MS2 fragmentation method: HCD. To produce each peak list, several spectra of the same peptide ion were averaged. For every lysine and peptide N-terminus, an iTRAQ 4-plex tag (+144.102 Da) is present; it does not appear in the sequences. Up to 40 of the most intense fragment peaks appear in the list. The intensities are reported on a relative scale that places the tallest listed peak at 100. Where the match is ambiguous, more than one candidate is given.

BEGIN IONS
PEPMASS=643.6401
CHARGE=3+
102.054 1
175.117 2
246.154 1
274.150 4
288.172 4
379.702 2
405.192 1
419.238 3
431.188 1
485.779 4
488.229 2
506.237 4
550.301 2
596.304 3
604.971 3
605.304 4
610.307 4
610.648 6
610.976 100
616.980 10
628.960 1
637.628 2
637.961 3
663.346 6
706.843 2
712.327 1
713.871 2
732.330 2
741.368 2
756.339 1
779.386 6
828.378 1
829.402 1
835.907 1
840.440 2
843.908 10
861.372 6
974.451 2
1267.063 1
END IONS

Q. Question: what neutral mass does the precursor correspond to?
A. Evaluating 3 × (m/z − 1.00728) gives 1927.898 Da.

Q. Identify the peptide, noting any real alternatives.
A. EMTPEEIVNS[Phospho]RPFR (0.99)

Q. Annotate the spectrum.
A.
immonium E	102.054
y1	175.117
a1	246.154
b1	274.150
y4^2	288.172
y6-H3PO4^2	379.702
b2	405.192
y3	419.238
y8-H3PO4^2	485.779
b3-H2O	488.229
b3	506.237
y9-H3PO4^2	550.301
parent-H3PO4^3	610.976
parent-H2O^3	637.628
parent-NH3^3	637.961
y11-H3PO4^2	663.346
b11-H3PO4^2	706.843
y11^2	712.327
y12-H3PO4^2	713.871
b5	732.330
y13-H3PO4^2	779.386
y13^2	828.378
b6	861.372
b7	974.451

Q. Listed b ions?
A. b1, b2, b3, b5, b6 and b7.

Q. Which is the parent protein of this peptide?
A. DNA/RNA-binding protein ALBA1 (ALBA1, Q8IAX8), residues 127 to 140.

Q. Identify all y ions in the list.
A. y1, y3, y4, y11 and y13.